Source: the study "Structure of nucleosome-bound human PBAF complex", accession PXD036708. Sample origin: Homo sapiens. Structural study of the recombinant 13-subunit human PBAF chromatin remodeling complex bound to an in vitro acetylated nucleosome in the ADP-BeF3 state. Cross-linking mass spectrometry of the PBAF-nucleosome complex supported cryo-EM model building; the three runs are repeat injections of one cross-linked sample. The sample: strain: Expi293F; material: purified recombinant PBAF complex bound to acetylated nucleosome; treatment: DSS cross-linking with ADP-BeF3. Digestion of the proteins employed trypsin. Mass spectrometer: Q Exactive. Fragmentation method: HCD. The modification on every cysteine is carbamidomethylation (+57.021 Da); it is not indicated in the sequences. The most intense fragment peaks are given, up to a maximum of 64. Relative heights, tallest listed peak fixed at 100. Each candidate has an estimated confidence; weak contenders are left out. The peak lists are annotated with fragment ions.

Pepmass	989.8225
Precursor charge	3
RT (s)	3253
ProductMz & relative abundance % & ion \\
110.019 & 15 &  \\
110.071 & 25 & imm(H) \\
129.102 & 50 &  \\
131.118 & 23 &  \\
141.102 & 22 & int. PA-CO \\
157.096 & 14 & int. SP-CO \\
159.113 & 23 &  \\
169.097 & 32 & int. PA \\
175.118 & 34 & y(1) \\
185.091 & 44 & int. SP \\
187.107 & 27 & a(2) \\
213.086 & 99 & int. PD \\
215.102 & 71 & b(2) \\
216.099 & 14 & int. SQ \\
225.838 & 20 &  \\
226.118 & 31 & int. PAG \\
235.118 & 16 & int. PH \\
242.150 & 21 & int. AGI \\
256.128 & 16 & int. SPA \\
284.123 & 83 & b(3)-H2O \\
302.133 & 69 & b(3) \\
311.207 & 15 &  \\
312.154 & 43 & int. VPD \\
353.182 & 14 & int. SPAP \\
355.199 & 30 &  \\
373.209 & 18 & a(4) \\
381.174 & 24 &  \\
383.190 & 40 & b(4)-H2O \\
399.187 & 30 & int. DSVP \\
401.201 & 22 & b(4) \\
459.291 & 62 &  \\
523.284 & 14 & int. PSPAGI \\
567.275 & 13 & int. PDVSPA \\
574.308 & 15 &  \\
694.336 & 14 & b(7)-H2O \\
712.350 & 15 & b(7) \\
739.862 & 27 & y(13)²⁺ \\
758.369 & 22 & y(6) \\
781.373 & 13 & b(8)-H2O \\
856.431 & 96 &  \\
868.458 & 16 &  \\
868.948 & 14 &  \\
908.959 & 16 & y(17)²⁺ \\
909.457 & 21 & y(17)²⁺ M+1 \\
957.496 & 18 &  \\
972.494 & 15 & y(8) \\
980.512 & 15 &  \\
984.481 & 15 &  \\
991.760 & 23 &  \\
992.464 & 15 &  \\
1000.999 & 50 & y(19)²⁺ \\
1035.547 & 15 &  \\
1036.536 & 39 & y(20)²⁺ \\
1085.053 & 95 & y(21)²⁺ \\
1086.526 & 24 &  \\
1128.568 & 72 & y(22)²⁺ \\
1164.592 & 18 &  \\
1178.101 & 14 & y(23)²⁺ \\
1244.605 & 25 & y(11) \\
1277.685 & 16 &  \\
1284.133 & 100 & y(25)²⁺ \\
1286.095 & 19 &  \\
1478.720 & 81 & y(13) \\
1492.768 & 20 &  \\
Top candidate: VDSVPDVSPAPSPAGIPHGSQTIGNHFQR (confidence 99%)
Mods: none | Calculated monoisotopic mass: 2966.4635 Da | Explained intensity: 70% | From protein: AT-rich interactive domain-containing protein 2 (ARID2, Q68CP9) | Organism: Homo sapiens | Observed mass: 2966.446 Da | Stretches of unproven order: V1-D2, P5-D6, P11-S12, P13-I16, P17-H18, G19-Q21, T22-I23, G24-Q28